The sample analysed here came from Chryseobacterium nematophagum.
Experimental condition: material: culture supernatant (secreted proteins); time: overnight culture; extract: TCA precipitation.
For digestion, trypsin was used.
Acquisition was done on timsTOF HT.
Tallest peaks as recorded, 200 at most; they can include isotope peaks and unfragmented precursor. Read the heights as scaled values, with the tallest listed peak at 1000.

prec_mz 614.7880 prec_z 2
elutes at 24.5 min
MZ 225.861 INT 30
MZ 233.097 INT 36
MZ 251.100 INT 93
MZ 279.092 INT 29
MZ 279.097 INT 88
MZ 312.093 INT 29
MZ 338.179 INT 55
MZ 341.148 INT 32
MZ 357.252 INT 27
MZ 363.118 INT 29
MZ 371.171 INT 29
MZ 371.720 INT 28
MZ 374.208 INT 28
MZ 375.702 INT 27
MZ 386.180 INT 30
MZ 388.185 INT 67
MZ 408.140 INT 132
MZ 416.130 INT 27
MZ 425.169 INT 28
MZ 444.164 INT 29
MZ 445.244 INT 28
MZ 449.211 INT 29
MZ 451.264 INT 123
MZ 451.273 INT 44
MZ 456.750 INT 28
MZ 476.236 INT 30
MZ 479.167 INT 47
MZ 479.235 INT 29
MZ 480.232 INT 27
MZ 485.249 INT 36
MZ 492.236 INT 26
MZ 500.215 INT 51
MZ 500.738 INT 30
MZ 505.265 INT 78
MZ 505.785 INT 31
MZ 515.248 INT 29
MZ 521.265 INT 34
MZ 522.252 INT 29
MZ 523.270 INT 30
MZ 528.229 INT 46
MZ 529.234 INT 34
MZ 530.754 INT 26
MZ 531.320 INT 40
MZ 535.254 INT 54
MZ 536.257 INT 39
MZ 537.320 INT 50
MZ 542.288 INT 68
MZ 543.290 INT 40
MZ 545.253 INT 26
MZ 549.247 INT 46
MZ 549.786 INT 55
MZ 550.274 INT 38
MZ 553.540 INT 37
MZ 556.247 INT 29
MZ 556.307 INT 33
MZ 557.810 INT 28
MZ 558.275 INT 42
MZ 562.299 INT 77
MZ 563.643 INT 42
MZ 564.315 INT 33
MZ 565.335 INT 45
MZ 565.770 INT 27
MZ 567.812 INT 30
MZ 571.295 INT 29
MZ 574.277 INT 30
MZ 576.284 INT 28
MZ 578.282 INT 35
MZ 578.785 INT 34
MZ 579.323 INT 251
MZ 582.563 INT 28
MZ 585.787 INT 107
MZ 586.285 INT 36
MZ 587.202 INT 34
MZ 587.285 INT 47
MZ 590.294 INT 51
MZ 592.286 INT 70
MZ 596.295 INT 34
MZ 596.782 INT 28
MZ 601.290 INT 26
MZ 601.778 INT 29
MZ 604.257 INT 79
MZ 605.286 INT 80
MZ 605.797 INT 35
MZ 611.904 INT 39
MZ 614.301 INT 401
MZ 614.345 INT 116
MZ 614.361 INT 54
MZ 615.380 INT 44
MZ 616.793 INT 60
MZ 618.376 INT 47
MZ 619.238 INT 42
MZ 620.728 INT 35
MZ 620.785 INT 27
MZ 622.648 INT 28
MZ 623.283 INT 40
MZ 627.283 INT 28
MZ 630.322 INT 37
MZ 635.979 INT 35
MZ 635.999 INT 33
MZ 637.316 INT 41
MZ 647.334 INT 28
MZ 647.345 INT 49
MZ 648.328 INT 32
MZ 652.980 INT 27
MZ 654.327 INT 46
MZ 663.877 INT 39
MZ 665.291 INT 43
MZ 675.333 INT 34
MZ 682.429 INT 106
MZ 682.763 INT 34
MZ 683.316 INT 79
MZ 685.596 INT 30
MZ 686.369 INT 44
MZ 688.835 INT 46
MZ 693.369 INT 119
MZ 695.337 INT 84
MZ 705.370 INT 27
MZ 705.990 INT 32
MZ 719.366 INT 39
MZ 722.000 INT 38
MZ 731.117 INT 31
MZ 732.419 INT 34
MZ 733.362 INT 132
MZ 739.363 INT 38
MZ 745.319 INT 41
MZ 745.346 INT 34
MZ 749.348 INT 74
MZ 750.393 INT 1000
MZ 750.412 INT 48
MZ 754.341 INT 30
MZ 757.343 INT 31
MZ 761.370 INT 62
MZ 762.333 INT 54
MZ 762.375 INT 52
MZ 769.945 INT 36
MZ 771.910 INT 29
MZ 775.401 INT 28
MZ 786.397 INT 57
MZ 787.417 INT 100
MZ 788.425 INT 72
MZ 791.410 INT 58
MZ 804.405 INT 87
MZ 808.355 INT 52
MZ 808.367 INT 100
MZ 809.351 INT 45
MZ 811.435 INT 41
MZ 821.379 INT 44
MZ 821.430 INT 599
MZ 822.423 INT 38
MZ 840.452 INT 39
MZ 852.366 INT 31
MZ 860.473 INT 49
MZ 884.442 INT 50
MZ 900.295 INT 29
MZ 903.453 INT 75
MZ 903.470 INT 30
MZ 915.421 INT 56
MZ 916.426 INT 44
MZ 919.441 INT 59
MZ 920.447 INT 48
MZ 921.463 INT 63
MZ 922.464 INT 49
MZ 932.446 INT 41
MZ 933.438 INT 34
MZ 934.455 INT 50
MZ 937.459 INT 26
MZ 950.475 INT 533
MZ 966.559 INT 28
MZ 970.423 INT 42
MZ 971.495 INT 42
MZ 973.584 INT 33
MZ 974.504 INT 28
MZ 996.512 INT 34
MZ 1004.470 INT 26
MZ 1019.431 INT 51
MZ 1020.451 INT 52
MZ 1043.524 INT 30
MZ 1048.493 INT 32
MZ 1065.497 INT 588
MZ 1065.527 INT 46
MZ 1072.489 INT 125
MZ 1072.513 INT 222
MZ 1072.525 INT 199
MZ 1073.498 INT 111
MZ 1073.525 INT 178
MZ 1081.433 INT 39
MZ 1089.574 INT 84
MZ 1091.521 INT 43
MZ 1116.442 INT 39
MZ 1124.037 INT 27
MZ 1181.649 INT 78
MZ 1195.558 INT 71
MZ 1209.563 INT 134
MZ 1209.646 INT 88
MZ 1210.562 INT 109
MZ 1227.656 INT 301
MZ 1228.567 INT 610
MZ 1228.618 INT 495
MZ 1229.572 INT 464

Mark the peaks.
338.179 -> y2 +YR, 451.264 -> y3 +L, 579.323 -> y4 +Q, 693.369 -> y5 +N, 750.393 -> y6 +G, 375.702 -> y6++, 821.430 -> y7 +A, 950.475 -> y8 +E, 1065.497 -> y9 +D, 279.097 -> b2 +YD, 408.140 -> b3 +E, 562.299 -> y4-NH3, 733.362 -> y6-NH3, 804.405 -> y7-NH3, 932.446 -> y8-H2O, 933.438 -> y8-NH3, 251.100 -> a2, 1228.567 -> p, 1229.572 -> p 13C

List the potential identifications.
YDEAGNQLYR, very strong

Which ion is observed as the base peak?
m/z 750.393 is identified as y6, representing the last 6 residues (GNQLYR), charge 1+.

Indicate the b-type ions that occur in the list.
b2 and b3.

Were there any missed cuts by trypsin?
Zero missed sites.